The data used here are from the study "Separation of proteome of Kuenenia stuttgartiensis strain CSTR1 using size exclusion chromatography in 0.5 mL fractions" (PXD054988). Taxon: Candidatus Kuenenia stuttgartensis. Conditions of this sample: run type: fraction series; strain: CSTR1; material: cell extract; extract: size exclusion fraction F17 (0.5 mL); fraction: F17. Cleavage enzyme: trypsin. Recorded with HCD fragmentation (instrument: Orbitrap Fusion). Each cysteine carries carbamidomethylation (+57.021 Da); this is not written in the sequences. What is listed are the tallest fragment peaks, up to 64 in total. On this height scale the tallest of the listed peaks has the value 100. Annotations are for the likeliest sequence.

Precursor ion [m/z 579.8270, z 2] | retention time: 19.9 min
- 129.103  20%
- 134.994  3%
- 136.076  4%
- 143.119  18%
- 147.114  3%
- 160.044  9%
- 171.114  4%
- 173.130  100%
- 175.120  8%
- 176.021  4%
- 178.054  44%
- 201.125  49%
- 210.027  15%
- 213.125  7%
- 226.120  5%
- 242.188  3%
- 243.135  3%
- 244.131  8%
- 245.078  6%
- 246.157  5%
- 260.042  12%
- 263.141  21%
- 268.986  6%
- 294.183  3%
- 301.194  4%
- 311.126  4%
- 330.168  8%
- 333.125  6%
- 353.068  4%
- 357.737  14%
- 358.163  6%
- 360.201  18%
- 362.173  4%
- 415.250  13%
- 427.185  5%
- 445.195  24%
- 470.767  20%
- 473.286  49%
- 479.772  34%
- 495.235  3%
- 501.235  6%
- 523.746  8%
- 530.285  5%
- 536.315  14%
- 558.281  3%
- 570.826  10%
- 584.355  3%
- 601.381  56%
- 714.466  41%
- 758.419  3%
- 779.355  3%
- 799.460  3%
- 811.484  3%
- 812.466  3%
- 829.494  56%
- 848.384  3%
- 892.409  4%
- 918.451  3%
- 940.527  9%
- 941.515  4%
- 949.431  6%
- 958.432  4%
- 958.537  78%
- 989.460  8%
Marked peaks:
* 173.130 = a(2)
* 175.120 = y(1)
* 201.125 = b(2)
* 242.188 = LK internal
* 243.135 = LE internal
* 245.078 = ED internal
* 246.157 = y(2)
* 301.194 = y(5)++
* 330.168 = b(3)
* 357.737 = y(6)++
* 358.163 = LED internal
* 360.201 = y(3)
* 415.250 = y(7)++
* 427.185 = b(4)-H2O
* 445.195 = b(4)
* 470.767 = y(8)-H2O++
* 473.286 = y(4)
* 479.772 = y(8)++
* 530.285 = a(5)
* 536.315 = y(9)++
* 558.281 = b(5)
* 570.826 = p-H2O++
* 584.355 = y(5)-NH3
* 601.381 = y(5)
* 714.466 = y(6)
* 799.460 = b(7)
* 811.484 = y(7)-H2O
* 812.466 = y(7)-NH3
* 829.494 = y(7)
* 940.527 = y(8)-H2O
* 941.515 = y(8)-NH3
* 958.537 = y(8)
Candidate sequences:
1. SLEDLKLNAR (0.99)
Modified residues: none; Elemental formula: C49H87N15O17; Monoisotopic mass: 1157.6404 Da; Precursor mass error: -0.9 ppm; Intensity explained: 72%; Cleavages seen: 9 of 9; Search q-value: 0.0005; Order taken from the database: none